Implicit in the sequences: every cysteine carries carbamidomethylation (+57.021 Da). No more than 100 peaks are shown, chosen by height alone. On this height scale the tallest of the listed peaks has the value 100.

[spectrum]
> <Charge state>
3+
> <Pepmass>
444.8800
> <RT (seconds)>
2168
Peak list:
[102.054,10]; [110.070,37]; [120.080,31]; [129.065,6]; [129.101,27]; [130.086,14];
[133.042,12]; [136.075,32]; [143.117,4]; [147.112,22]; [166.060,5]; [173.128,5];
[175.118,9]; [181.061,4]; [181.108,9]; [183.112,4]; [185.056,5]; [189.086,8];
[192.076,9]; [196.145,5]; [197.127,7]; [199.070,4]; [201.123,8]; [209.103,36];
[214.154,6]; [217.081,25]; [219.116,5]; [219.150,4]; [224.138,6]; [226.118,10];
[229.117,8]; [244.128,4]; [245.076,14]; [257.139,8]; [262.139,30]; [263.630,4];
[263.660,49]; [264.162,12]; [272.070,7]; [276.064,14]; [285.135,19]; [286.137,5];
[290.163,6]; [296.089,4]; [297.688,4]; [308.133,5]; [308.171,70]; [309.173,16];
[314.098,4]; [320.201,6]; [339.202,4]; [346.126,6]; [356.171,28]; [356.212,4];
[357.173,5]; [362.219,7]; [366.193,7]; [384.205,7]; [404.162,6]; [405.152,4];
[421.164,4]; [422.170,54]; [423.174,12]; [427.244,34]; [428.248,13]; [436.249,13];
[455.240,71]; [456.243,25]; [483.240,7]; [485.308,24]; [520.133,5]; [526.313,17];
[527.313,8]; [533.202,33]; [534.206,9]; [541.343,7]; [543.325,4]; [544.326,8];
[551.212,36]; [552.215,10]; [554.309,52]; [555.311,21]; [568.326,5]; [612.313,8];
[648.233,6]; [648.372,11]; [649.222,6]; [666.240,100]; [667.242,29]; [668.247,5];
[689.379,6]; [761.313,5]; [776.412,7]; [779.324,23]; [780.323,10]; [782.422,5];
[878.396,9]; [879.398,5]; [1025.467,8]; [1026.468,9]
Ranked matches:
* VAHFVLDECDK (prob. 99%)
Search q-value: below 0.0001
From protein: RNA helicase (DDX39, A0A125YNR2)
Taxon: Toxoplasma gondii
Residues the ladder does not order: V1-H3
Fragment assignments: {"147.112": "y1", "262.139": "y2", "422.170": "y3", "551.212": "y4", "666.240": "y5", "779.324": "y6", "878.396": "y7", "1025.467": "y8", "308.171": "b3", "455.240": "b4", "554.309": "b5", "782.422": "b7", "129.101": "y1-H2O", "130.086": "y1-NH3", "244.128": "y2-H2O", "404.162": "y3-H2O", "533.202": "y4-H2O", "648.233": "y5-H2O", "761.313": "y6-H2O", "290.163": "b3-H2O", "219.116": "b4-H2O++", "143.117": "a2", "427.244": "a4", "526.313": "a5", "181.108": "internal AH-CO", "201.123": "internal LD-CO", "209.103": "internal AH", "217.081": "internal DE-CO", "229.117": "internal LD", "245.076": "internal DE", "257.139": "internal HF-CO", "276.064": "internal CD", "285.135": "internal HF", "356.171": "internal AHF", "384.205": "internal HFV", "520.133": "internal DECD", "102.054": "imm(E)", "110.070": "imm(H)", "120.080": "imm(F)", "133.042": "imm(C(cam))", "286.137": "internal HF M+1", "309.173": "b3 M+1", "357.173": "internal AHF M+1", "423.174": "y3 M+1", "428.248": "a4 M+1", "456.243": "b4 M+1", "527.313": "a5 M+1", "534.206": "y4-H2O M+1", "552.215": "y4 M+1", "555.311": "b5 M+1", "667.242": "y5 M+1", "668.247": "y5 M+2", "780.323": "y6 M+1", "879.398": "y7 M+1", "1026.468": "y8 M+1"}

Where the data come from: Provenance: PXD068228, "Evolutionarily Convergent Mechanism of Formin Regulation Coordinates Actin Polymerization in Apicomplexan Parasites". The sample derives from Toxoplasma gondii ME49. Conditions of this sample: strain: ME49; extract: in-gel tryptic digest. Cleavage enzyme: trypsin. The experiment used Orbitrap Eclipse as its mass spectrometer.